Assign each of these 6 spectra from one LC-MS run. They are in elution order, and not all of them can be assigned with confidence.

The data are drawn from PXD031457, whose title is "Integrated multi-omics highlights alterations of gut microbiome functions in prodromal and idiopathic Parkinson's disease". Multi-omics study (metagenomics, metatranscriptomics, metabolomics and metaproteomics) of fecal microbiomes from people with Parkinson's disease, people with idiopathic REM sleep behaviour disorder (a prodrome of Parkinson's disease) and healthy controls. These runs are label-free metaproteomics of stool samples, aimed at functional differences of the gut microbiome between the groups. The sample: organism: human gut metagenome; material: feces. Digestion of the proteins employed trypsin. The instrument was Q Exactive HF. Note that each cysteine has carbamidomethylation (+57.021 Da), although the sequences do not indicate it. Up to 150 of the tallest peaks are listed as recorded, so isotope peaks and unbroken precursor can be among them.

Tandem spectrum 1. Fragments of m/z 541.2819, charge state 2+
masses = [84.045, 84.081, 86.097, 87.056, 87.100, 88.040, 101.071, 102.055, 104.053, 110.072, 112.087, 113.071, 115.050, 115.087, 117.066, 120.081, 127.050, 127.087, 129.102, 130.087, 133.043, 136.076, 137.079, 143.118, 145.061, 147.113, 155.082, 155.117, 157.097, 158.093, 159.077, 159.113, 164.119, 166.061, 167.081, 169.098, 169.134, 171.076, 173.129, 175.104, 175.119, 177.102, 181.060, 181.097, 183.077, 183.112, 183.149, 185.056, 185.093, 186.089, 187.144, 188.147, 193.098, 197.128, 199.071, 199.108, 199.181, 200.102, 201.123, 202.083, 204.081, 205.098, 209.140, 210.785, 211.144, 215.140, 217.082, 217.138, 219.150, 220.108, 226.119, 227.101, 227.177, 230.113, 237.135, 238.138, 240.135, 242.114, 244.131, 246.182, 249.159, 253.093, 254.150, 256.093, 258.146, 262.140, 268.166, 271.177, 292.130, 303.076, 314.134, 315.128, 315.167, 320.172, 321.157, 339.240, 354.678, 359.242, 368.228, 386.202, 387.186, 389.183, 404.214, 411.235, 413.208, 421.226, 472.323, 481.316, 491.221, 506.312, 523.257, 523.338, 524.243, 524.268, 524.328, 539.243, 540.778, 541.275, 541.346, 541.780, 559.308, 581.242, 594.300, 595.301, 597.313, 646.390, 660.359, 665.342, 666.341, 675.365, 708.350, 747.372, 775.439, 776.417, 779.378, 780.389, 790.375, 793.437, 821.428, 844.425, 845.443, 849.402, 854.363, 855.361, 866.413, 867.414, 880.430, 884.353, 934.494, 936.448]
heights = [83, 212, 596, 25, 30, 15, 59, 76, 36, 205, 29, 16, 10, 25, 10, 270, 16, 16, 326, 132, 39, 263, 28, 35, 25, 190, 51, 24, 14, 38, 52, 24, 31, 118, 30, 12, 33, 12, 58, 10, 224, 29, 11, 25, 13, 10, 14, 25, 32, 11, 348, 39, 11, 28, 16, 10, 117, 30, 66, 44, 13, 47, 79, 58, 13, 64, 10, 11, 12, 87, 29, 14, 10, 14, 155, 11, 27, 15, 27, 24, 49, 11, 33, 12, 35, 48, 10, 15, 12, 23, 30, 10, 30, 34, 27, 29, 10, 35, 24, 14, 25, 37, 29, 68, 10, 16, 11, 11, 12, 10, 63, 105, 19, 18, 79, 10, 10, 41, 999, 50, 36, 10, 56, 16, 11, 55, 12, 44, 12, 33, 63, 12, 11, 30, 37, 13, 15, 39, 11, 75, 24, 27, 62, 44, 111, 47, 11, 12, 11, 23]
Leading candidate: unknown

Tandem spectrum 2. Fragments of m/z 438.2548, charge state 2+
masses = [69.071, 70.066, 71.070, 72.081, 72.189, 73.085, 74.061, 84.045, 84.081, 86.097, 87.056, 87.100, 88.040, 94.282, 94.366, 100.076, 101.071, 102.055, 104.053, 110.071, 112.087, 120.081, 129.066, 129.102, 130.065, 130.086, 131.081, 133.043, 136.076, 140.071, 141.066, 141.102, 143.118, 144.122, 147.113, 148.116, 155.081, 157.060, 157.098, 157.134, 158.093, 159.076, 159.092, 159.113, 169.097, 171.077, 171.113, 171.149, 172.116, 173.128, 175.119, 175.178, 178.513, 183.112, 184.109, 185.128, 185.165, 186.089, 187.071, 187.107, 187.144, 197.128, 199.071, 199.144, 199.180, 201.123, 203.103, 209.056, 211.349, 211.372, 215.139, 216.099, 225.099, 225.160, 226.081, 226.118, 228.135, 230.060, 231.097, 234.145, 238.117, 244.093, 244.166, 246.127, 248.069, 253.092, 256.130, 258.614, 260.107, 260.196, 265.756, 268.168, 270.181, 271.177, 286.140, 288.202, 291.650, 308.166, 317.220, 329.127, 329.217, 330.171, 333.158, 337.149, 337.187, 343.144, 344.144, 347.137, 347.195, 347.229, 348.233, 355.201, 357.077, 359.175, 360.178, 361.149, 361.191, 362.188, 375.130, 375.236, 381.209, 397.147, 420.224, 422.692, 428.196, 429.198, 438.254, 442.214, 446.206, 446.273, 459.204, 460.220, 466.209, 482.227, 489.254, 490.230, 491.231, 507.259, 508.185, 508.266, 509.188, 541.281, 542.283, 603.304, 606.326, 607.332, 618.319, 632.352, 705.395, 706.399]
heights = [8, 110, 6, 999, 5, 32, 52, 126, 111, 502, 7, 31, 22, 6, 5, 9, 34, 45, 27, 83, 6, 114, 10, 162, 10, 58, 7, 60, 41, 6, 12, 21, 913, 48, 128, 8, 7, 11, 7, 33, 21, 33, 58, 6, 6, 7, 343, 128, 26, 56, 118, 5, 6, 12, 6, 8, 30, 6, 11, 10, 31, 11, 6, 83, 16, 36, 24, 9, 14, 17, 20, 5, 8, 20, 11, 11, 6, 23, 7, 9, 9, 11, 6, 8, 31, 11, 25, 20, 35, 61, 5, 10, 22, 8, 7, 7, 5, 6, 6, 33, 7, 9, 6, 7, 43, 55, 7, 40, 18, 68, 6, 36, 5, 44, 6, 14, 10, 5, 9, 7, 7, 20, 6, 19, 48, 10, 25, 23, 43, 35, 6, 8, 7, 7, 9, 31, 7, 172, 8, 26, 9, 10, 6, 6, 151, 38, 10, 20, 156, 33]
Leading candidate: AVVVCSIK (very likely, 95%)
Calculated mass: 874.4946 Da
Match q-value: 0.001
Order taken from the database: A1-V2
Ions assigned: Imm-V 72.081, Imm-V isotope 73.085, Imm-K-NH3 84.081, Imm-L/I 86.097, Imm-L/I isotope 87.100, y1-H2O 129.102, y1-NH3 130.086, Imm-C(cam) 133.043, a2 143.118, a2 isotope 144.122, y1 147.113, y1 isotope 148.116, b2 171.113, internal VV-CO 171.149, b2 isotope 172.116, internal SI-CO 173.128, internal SI-H2O 183.112, internal VV 199.144, internal SI 201.123, internal CS-H2O 230.060, internal CS 248.069, internal VC 260.107, y2 260.196, b3 270.181, internal VCS-H2O 329.127, y3-H2O 329.217, internal VCS 347.137, y3 347.229, y3 isotope 348.233, internal VVC 359.175, internal VVC isotope 360.178, parent++ 438.254, internal VVCS 446.206, internal VCSI 460.220, y4-NH3 490.230, y4-NH3 isotope 491.231, y4 507.259, y4 isotope 508.266, y5 606.326, y5 isotope 607.332, y6 705.395, y6 isotope 706.399

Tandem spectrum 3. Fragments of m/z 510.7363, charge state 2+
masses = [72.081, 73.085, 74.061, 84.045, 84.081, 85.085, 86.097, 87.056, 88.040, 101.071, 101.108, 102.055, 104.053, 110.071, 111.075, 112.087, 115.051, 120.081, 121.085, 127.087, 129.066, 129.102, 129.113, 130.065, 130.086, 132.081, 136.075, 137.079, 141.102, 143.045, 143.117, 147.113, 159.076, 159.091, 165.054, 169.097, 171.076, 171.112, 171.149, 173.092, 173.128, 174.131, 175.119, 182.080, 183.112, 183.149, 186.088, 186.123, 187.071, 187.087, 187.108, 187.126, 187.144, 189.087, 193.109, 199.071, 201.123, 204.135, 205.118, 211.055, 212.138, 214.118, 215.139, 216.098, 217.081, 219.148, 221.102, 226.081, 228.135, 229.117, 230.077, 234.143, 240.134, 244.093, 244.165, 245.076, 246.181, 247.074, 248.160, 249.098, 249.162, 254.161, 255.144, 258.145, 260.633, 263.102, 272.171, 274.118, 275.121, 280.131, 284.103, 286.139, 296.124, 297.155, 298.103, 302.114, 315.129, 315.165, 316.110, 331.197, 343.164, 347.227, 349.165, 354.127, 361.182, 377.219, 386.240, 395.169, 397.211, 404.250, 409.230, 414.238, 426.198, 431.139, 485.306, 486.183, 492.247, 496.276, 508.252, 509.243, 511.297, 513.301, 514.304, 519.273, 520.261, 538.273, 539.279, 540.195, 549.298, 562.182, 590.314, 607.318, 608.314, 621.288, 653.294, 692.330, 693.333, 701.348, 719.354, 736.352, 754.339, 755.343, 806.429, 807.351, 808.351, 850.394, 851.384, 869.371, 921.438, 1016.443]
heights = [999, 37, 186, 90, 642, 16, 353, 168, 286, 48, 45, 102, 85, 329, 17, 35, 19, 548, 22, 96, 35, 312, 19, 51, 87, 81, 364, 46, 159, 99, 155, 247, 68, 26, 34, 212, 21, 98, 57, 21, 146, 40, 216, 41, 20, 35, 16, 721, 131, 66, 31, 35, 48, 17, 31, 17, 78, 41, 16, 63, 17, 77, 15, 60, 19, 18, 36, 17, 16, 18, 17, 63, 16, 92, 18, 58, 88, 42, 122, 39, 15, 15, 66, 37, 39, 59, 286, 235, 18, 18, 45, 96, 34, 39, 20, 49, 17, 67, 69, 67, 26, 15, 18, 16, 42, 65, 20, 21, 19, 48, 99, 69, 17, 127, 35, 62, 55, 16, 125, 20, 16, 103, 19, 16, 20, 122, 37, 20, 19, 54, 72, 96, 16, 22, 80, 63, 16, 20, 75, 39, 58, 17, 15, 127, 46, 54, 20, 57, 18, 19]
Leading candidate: DWEADGVTK (likely, 75%) or none of these (long shot, 25%)
Ions assigned: Imm-V 72.081, Imm-V isotope 73.085, Imm-T 74.061, Imm-E-H2O 84.045, Imm-K-NH3 84.081, Imm-K-NH3 isotope 85.085, a1 88.040, Imm-K 101.108, Imm-E 102.055, y1-H2O 129.102, y1-NH3 130.086, y1 147.113, Imm-W 159.091, internal GVT-H2O 240.134, internal ADG 244.093, y2 248.160, y2 isotope 249.162, internal GVT 258.145, a2 274.118, a2 isotope 275.121, b2-H2O 284.103, b2 302.114, y3 347.227, y4-H2O 386.240, y4 404.250, y5 519.273, y6 590.314, y7-H2O 701.348, y7 719.354

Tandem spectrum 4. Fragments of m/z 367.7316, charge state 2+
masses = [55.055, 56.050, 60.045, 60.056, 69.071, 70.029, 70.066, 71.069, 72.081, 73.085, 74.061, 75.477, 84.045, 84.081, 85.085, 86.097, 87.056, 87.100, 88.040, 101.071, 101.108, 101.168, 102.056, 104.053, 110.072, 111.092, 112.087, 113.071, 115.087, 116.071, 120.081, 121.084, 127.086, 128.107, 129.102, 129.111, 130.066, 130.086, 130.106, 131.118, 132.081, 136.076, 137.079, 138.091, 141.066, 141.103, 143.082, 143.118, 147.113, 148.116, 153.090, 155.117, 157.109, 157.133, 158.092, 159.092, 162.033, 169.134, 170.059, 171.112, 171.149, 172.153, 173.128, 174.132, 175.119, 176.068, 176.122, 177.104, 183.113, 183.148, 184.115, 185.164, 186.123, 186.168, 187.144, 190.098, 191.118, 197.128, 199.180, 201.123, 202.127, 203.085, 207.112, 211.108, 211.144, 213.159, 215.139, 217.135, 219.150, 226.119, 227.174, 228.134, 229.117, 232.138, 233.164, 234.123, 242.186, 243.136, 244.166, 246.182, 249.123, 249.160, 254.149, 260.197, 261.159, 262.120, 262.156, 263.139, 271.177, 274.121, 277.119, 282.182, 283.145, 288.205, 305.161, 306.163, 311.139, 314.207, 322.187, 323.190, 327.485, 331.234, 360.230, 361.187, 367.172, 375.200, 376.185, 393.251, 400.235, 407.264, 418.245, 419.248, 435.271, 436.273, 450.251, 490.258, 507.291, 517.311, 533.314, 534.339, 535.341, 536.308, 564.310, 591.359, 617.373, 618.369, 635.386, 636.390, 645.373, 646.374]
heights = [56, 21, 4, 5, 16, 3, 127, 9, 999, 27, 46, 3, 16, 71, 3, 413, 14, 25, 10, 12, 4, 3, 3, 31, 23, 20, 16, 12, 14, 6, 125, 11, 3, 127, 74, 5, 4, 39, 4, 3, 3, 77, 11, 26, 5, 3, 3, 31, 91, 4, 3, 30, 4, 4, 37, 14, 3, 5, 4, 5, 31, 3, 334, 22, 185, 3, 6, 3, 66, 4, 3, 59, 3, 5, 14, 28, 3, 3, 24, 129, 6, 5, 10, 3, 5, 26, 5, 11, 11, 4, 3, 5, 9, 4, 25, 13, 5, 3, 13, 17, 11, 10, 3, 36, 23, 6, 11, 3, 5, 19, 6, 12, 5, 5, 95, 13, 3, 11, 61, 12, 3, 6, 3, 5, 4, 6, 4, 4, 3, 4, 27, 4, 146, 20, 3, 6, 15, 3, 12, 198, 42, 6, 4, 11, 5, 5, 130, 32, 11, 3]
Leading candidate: unassigned

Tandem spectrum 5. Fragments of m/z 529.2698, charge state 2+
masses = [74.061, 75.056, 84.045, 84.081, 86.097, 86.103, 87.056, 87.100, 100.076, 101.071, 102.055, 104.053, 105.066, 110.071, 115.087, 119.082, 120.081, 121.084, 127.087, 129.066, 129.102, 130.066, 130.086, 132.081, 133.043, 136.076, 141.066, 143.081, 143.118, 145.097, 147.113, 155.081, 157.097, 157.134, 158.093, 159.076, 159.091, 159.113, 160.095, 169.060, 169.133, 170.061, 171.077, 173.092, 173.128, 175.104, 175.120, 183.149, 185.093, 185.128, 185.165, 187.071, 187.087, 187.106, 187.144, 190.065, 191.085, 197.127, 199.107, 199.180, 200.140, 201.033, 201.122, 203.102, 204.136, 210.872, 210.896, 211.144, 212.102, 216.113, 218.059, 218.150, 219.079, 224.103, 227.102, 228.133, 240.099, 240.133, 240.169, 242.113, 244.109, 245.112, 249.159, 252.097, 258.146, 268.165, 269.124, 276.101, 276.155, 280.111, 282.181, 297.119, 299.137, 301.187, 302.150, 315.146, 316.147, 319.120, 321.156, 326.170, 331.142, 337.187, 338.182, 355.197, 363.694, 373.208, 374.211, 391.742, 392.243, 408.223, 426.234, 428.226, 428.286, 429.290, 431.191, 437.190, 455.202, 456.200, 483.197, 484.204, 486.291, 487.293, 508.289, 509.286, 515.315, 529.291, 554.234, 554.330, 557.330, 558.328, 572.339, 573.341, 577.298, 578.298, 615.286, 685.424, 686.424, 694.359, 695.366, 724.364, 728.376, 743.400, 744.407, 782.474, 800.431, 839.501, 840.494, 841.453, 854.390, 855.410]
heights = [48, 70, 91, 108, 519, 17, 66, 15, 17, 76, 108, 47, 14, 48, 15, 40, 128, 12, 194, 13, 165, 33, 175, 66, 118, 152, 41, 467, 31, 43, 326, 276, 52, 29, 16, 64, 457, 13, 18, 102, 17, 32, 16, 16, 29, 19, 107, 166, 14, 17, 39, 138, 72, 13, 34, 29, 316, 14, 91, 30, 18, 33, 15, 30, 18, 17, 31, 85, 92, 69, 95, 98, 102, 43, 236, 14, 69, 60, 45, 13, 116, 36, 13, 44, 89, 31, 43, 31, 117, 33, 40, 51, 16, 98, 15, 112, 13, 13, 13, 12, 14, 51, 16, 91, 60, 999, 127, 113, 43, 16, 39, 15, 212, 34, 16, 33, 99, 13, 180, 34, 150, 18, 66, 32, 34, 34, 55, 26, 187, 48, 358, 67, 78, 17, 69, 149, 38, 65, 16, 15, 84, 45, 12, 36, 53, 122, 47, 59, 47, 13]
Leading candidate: EGAGWALPEK (near certain, 99%)
Calculated mass: 1056.5240 Da
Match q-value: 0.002
Order taken from the database: E1-G2
Ions assigned: Imm-E-H2O 84.045, Imm-K-NH3 84.081, Imm-L/I 86.097, Imm-L/I isotope 87.100, a1 102.055, y1-H2O 129.102, y1-NH3 130.086, y1 147.113, a2 159.076, Imm-W 159.091, Imm-W isotope 160.095, b2-H2O 169.060, b2 187.071, b3-H2O 240.099, y2-H2O 258.146, y2 276.155, internal ALP 282.181, b4-H2O 297.119, internal AGW 315.146, internal AGW isotope 316.147, y3-H2O 355.197, y6-NH3++ 363.694, y3 373.208, y3 isotope 374.211, internal GWAL 428.226, b5-H2O 483.197, b5-H2O isotope 484.204, y4 486.291, y4 isotope 487.293, b6-H2O 554.234, y5 557.330, y6 743.400, y6 isotope 744.407, y7 800.431

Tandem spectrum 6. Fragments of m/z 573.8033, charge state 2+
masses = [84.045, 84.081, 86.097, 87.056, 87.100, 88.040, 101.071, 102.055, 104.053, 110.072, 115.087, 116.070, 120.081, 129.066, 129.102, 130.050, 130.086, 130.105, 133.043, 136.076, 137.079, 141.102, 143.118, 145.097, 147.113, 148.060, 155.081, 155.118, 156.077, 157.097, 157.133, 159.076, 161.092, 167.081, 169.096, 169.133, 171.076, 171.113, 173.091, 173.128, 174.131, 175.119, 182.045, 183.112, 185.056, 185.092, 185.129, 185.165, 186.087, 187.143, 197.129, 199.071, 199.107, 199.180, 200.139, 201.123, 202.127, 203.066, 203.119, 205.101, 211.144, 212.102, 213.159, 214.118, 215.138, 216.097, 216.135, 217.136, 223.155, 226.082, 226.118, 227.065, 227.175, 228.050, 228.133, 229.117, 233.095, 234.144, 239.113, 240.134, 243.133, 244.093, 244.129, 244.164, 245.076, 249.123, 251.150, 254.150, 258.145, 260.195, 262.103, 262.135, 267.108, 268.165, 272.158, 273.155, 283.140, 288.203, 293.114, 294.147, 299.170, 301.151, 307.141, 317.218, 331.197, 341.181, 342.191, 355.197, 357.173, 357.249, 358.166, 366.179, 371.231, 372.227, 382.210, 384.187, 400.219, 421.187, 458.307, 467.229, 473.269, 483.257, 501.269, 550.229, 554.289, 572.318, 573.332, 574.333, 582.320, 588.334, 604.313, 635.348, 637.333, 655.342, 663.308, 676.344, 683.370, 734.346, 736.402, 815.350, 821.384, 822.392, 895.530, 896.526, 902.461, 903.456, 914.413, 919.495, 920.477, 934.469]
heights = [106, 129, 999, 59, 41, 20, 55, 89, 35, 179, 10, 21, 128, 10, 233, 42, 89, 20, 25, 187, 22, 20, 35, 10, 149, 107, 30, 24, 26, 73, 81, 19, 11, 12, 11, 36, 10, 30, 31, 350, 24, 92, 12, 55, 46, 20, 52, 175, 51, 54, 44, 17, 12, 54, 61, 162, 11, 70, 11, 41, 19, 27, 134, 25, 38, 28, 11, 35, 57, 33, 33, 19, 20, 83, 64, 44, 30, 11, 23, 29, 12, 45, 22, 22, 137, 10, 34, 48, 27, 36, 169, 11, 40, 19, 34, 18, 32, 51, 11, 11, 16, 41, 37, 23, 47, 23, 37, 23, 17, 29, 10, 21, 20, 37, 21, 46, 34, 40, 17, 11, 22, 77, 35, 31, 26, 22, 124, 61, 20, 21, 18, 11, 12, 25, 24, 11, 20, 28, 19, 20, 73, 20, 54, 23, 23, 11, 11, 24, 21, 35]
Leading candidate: unidentified